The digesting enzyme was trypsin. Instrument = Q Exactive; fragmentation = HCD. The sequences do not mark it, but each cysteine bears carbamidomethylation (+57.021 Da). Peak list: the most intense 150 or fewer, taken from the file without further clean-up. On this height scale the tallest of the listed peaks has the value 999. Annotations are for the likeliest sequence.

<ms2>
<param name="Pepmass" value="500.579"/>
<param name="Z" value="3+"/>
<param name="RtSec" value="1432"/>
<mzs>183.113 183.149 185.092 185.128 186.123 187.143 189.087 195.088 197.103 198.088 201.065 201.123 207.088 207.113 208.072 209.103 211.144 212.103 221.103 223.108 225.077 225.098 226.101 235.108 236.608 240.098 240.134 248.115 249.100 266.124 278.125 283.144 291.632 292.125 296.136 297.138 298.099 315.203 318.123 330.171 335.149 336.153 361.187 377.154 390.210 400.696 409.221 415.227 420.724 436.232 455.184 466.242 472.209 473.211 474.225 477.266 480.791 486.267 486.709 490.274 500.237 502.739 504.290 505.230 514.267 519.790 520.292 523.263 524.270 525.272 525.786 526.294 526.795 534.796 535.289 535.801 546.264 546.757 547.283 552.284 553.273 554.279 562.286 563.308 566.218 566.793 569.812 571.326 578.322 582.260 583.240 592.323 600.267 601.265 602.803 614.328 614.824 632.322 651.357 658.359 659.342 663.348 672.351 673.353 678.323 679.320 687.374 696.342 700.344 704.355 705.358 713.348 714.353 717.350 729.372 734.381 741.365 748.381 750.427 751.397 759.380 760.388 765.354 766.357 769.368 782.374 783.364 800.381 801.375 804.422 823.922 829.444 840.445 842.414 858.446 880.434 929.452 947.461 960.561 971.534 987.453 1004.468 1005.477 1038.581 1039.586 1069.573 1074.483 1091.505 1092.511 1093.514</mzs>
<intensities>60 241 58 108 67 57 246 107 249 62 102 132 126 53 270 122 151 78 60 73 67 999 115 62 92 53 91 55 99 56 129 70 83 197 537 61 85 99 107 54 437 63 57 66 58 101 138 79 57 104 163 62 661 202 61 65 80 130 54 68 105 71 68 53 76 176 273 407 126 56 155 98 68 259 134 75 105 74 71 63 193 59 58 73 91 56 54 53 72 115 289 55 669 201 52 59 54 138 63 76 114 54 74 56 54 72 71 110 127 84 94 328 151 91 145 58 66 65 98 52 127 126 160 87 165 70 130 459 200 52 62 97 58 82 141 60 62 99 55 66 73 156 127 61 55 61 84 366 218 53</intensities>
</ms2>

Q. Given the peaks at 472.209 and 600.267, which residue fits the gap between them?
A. For a gap of 128.058, the match is glutamine (Q), with residue mass 128.059.

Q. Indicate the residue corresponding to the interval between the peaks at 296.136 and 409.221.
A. The distance between the peaks is 113.085, which fits the residue mass of leucine or isoleucine (L/I), 113.084.

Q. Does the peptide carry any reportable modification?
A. None to report.

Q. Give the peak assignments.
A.
| m/z | ion |
|---|---|
| 183.113 | internal-LS-H2O |
| 185.128 | internal-AL |
| 197.103 | a2 |
| 201.123 | internal-LS |
| 207.088 | b2-H2O |
| 207.113 | internal-FS-CO |
| 209.103 | internal-HA |
| 225.098 | b2 |
| 226.101 | b2 M+1 |
| 235.108 | internal-FS |
| 236.608 | y3^2 |
| 266.124 | internal-QH |
| 278.125 | b3-H2O |
| 292.125 | y4-NH3^2 |
| 296.136 | b3 |
| 297.138 | b3 M+1 |
| 298.099 | internal-HC |
| 318.123 | y2-NH3 |
| 335.149 | y2 |
| 336.153 | y2 M+1 |
| 400.696 | y6^2 |
| 409.221 | b4 |
| 455.184 | y3-NH3 |
| 466.242 | internal-SLQH |
| 472.209 | y3 |
| 473.211 | y3 M+1 |
| 474.225 | y7^2 |
| 502.739 | y8^2 |
| 546.264 | y9^2 |
| 553.273 | b6 |
| 554.279 | b6 M+1 |
| 582.260 | y4-H2O |
| 583.240 | y4-NH3 |
| 600.267 | y4 |
| 601.265 | y4 M+1 |
| 602.803 | y10^2 |
| 672.351 | a7 |
| 673.353 | a7 M+1 |
| 700.344 | b7 |
| 713.348 | y5 |
| 714.353 | y5 M+1 |
| 769.368 | b8-H2O |
| 782.374 | y6-H2O |
| 783.364 | y6-NH3 |
| 800.381 | y6 |
| 929.452 | y7-H2O |
| 947.461 | y7 |
| 987.453 | y8-NH3 |
| 1004.468 | y8 |
| 1005.477 | y8 M+1 |
| 1074.483 | y9-NH3 |
| 1091.505 | y9 |
| 1092.511 | y9 M+1 |
| 1093.514 | y9 M+2 |

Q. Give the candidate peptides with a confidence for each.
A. SHALSGFSLQHCR (0.99)

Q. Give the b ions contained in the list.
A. b2, b3, b4, b6 and b7.

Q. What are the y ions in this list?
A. y2, y3, y4, y5, y6, y7, y8, y9 and y10.

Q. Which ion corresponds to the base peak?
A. m/z 225.098 is due to b2, that is, the first 2 residues (SH), charge 1+.

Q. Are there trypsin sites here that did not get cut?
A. None present.